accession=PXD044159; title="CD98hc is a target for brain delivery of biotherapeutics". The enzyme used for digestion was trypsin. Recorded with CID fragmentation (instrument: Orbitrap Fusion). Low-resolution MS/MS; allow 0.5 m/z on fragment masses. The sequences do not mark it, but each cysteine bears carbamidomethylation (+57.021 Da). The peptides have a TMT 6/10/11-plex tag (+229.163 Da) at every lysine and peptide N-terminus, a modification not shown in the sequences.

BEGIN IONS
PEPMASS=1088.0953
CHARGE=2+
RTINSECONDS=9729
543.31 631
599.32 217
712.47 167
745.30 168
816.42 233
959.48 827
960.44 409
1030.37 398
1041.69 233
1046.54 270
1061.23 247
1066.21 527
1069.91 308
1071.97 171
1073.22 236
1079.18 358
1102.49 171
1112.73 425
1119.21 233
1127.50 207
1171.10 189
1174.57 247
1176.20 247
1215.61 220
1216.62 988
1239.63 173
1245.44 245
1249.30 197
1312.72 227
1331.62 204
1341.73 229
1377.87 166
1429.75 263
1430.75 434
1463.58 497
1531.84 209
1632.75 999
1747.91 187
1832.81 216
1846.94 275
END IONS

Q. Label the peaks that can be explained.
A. y6 = 745.30, y7 = 816.42, y9 = 1030.37, y11 = 1216.62, y12 = 1331.62, y14 = 1531.84, y15 = 1632.75, y16 = 1747.91, y17 = 1846.94, b3 = 543.31, b7 = 959.48, b8 = 1046.54, b12 = 1430.75, b9-H2O = 1127.50, b11-H2O = 1341.73, precursor-H2O 2+ = 1079.18, b7 iso1 = 960.44

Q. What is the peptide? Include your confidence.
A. VVDTSIDSVTLAWTPVSR, probability 99%

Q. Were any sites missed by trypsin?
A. No, none.

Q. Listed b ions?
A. b3, b7, b8 and b12.